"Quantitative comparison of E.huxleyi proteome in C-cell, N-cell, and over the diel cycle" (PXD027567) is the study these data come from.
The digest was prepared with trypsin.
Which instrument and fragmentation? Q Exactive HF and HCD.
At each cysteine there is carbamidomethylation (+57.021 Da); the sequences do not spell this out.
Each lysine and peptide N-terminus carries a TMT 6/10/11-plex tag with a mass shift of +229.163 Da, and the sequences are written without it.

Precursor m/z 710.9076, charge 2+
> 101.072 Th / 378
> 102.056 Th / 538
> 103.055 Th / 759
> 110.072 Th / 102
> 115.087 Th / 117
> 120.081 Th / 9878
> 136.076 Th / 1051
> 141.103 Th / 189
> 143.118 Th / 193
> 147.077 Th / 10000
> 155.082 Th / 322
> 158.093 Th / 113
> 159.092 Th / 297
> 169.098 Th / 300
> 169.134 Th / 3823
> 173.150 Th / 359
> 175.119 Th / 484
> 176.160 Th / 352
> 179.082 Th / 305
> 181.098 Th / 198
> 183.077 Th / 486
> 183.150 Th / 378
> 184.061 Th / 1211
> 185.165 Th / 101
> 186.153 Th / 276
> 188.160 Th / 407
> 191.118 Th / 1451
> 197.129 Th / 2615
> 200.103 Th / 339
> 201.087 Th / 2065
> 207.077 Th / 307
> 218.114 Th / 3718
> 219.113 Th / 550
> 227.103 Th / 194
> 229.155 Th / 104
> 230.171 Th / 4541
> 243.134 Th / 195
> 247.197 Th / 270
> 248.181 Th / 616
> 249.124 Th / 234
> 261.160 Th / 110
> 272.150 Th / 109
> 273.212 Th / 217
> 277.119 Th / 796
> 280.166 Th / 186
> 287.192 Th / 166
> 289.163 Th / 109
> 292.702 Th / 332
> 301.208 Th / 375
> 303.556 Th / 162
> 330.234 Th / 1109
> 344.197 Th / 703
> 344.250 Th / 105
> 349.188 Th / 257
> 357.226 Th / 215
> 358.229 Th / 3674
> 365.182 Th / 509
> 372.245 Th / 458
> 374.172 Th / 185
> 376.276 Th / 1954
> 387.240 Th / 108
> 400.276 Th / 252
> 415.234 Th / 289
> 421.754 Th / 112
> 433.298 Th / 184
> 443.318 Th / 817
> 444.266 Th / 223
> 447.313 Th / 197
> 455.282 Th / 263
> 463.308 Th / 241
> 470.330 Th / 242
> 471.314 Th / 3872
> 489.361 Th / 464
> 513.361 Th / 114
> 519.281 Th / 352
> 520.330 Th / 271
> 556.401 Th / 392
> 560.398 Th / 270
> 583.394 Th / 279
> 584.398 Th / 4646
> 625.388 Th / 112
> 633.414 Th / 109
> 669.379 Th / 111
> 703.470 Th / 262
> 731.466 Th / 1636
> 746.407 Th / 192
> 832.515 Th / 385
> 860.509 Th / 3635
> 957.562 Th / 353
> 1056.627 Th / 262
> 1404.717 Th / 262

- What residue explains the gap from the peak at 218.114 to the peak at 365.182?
  Difference 147.068, in line with phenylalanine (F) (residue mass 147.068).

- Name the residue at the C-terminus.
  Glutamine (Q).

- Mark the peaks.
  imm(Q) 101.07, imm(E) 102.06, imm(F) 120.08, y1 147.08, internal-PV-CO 169.13, internal-FA-CO 191.12, internal-PV 197.13, y2-H2O 200.10, y2-NH3 201.09, y2 218.11, internal-FA 219.11, internal-EP 227.10, tag ion 230.17, internal-FE-CO 249.12, internal-LF 261.16, internal-FE 277.12, a1 330.23, internal-PVF 344.20, b1 358.23, y3 365.18, internal-FEP 374.17, internal-PVFA 415.23, a2 443.32, b2 471.31, a3 556.40, b3 584.40, a4 703.47, b4 731.47, a5 832.52, b5 860.51, b6 957.56, b7 1056.63

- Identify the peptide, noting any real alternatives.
  QILFEPVFAQ (prob. 99%)